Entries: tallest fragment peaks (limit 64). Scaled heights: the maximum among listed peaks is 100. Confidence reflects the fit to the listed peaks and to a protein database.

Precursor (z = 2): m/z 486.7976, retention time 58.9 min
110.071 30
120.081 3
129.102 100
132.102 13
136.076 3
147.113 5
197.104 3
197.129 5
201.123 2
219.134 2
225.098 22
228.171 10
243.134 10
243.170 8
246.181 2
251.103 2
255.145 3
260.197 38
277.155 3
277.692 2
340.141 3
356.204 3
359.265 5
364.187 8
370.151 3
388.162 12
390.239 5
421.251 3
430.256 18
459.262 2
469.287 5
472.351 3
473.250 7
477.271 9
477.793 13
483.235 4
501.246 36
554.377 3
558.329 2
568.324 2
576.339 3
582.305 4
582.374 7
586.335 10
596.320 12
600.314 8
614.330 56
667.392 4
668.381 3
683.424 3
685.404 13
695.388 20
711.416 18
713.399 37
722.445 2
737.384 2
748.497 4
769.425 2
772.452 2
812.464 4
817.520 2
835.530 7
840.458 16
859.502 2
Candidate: HSYILVKI - near certain
Modifications: none
Chemical formula: C47H77N11O11
Cleavages seen: 7 of 7
Protein: WD repeat-containing protein 19 (WDR19, Q8NEZ3)
Observed mass: 971.581 Da
Order not fixed by the main ion series: none
Marked peaks: 132.102: y1, 260.197: y2, 359.265: y3, 472.351: y4, 748.497: y6, 835.530: y7, 225.098: b2, 388.162: b3, 501.246: b4, 614.330: b5, 713.399: b6, 421.251: b7++, 243.170: y2-NH3, 817.520: y7-H2O, 370.151: b3-H2O, 483.235: b4-H2O, 596.320: b5-H2O, 695.388: b6-H2O, 197.104: a2, 473.250: a4, 586.335: a5, 685.404: a6, 477.793: p-H2O++, 228.171: internal VK, 251.103: internal SY, 277.155: internal YI, 364.187: internal SYI, 390.239: internal YIL, 477.271: internal SYIL, 110.071: immonium H, 136.076: immonium Y

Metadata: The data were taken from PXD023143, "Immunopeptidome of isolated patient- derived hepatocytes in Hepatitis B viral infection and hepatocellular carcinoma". The sample originates from Homo sapiens. Experimental condition: extract: HLA-I bound peptides (immunoprecipitation). These peptides were analyzed without prior protease digestion. Peptides were fragmented with HCD and the spectra were recorded on Orbitrap Fusion Lumos.